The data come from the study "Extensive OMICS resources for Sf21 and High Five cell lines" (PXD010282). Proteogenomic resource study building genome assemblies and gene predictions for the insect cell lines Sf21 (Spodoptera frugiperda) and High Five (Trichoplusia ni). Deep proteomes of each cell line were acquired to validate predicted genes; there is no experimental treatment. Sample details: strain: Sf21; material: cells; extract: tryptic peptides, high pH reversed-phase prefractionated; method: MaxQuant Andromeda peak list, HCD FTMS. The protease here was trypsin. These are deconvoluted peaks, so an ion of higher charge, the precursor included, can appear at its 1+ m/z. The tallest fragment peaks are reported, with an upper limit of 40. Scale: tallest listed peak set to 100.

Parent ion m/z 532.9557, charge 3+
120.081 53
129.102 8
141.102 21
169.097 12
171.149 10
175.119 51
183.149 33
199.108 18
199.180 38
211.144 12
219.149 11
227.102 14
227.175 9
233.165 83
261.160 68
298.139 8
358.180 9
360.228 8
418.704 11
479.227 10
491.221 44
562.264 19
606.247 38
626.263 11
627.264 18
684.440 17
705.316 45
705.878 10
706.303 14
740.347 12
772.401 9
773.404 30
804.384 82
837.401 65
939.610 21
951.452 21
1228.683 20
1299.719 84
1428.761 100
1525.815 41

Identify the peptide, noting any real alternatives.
{"APEAC[Carbamidomethyl]EVRPVTVLR": "near certain"}

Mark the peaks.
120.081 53 ?
129.102 8 ?
141.102 21 a2
169.097 12 b2
171.149 10 ?
175.119 51 y1
183.149 33 ?
199.108 18 ?
199.180 38 ?
211.144 12 ?
219.149 11 ?
227.102 14 ?
227.175 9 ?
233.165 83 ?
261.160 68 ?
298.139 8 b3
358.180 9 ?
360.228 8 ?
418.704 11 ?
479.227 10 ?
491.221 44 ?
562.264 19 ?
606.247 38 ?
626.263 11 ?
627.264 18 ?
684.440 17 y6
705.316 45 ?
705.878 10 y12-18^2
706.303 14 ?
740.347 12 ?
772.401 9 ?
773.404 30 ?
804.384 82 ?
837.401 65 ?
939.610 21 y8
951.452 21 ?
1228.683 20 y10
1299.719 84 y11
1428.761 100 y12
1525.815 41 y13

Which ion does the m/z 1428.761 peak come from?
The peak at m/z 1428.761 comes from y12, that is, the last 12 residues (EACEVRPVTVLR), charge 1+.

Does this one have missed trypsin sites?
None were missed.

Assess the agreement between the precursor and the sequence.
The theoretical value, m/z 532.9557, yields a relative error of -0.1 ppm.